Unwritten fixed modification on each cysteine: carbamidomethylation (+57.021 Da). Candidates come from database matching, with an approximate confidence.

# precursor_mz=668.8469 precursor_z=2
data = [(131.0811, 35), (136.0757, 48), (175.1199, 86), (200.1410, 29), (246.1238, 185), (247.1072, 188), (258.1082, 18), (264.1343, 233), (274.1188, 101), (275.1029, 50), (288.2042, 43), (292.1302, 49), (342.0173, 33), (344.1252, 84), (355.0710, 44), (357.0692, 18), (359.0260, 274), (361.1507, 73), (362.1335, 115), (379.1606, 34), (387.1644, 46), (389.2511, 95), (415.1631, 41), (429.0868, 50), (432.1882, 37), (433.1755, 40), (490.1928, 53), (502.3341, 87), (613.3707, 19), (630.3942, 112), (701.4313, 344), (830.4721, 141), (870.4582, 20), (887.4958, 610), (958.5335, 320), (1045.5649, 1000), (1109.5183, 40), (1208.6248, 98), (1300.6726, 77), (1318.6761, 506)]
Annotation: {"175.1199": "y1 +R", "288.2042": "y2 +L", "389.2511": "y3 +T", "502.3341": "y4 +L", "630.3942": "y5 +Q", "701.4313": "y6 +A", "830.4721": "y7 +E", "887.4958": "y8 +G", "958.5335": "y9 +A", "1045.5649": "y10 +S", "1208.6248": "y11 +Y", "292.1302": "b2 +QY", "379.1606": "b3 +S", "613.3707": "y5-NH3", "870.4582": "y8-NH3", "274.1188": "b2-H2O", "275.1029": "b2-NH3", "361.1507": "b3-H2O", "362.1335": "b3-NH3", "432.1882": "b4-H2O", "433.1755": "b4-NH3", "490.1928": "b5-NH3", "264.1343": "a2", "258.1082": "int(AGE)", "136.0757": "imm(Y)"}
Potential peptides:
#1 QYSAGEAQLTLR (firm)
PTMs: none; Error: +0.7 ppm; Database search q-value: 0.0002; Protein match: Bifunctional purine biosynthesis protein ATIC (LOC113500912, A0A7E5WBW0)

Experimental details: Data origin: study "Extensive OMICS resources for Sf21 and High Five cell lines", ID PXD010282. Species listed for the study: Spodoptera frugiperda and Trichoplusia ni. Sample conditions: strain: High Five; material: cells; extract: tryptic peptides, high pH reversed-phase prefractionated; method: MaxQuant Andromeda peak list, HCD FTMS. The digest was prepared with trypsin. Peaks come from MaxQuant's processed lists, in which most multiply charged fragments are given as 1+.